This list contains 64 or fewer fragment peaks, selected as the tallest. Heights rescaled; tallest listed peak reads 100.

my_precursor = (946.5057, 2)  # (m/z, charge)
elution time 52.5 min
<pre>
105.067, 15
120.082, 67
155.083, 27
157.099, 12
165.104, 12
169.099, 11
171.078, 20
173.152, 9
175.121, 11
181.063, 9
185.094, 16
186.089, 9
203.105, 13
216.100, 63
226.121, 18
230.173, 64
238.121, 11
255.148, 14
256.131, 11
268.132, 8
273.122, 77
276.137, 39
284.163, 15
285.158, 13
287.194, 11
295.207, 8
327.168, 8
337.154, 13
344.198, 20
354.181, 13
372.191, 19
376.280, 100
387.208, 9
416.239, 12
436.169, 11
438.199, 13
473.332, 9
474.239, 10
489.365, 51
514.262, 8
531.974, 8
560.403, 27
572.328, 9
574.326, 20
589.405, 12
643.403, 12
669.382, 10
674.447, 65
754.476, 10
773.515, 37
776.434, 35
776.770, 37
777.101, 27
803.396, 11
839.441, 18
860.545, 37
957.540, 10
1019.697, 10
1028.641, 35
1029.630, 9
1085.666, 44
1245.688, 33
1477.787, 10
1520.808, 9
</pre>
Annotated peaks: imm F at 120.082; int GP at 155.083; int GV at 157.099; int PA at 169.099; int QG at 186.089; b2+ at 216.100; int GPA at 226.121; intact tag at 230.173; int PAS-H2O at 238.121; int PAS at 256.131; b3+ at 273.122; int FQ at 276.137; int QGV at 285.158; a4+ at 344.198; b4-H2O+ at 354.181; b4+ at 372.191; y1+ at 376.280; int FQC(cam) at 436.169; y2+ at 489.365; y3+ at 560.403; y4+ at 674.447; y5+ at 773.515; y6+ at 860.545; y8+ at 1028.641; y9+ at 1085.666; y10+ at 1245.688
Best candidate: SQGVFQC(cam)GPASVNAIK(tmt)
Assignment confidence: 0.99
Modified residues: carbamidomethylation on C7 and a TMT 6/10/11-plex tag on K16
Chemical formula: C79[13C]4H135N22[15N]O25S
Backbone bonds with an ion: 12 of 15
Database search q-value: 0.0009
Order taken from the database: S1-Q2, F5-Q6, P9-A10

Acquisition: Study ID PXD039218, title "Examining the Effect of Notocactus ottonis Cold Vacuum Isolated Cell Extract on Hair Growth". Conditions of this sample: organism: Mus musculus; material: skin; treatment: vehicle (propylene glycol, ethanol, water); time: 1 week; fraction: 4. enzyme=trypsin. Note that the data were acquired on Q Exactive with HCD fragmentation.